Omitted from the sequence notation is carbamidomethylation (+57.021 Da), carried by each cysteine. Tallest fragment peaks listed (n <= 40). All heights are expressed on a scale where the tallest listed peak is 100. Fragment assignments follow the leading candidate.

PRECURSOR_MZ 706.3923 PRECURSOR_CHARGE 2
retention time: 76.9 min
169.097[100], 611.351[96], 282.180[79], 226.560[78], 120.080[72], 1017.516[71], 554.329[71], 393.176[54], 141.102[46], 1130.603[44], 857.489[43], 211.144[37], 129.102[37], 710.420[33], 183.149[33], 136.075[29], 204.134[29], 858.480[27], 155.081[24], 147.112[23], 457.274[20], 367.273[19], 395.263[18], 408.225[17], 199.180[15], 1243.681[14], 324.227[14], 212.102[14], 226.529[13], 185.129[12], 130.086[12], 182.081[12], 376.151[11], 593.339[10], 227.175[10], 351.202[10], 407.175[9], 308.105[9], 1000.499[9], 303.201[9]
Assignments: 120.080 is imm. F, 129.102 is y1-H2O, 130.086 is y1-NH3, 141.102 is a2, 147.112 is y1, 155.081 is internal GP, 169.097 is b2, 183.149 is internal PI-CO, 199.180 is internal II-CO, 204.134 is y2, 211.144 is internal PI, 227.175 is internal II, 282.180 is b3, 303.201 is y3, 308.105 is internal CF, 324.227 is internal PII, 351.202 is internal VGPP, 395.263 is b4, 407.175 is internal CFV, 408.225 is internal PPGVG, 457.274 is y5, 554.329 is y6, 611.351 is y7, 710.420 is y8, 857.489 is y9, 1000.499 is y10-NH3, 1017.516 is y10, 1130.603 is y11, 1243.681 is y12
Proposed peptide: APIICFVGPPGVGK [99%]
Chemical formula: C66H106N16O16S | Calculated monoisotopic mass: 1410.7693 Da | Mass error: +0.5 ppm | Matched intensity: 78% | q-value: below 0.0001 | Source protein: Lon protease (lon, H9UA14) | Position in protein: 374-387 | Organism: Fervidobacterium pennivorans | Measured neutral mass: 1410.770 Da | Residues the ladder does not order: A1-P2, P10-G11

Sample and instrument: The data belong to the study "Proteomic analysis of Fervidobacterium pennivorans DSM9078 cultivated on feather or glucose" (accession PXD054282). Sample: Fervidobacterium pennivorans DSM 9078. Experimental condition: strain: DSM 9078; genome: CP003260. The proteins underwent trypsin digestion. Spectra from Orbitrap Exploris 480.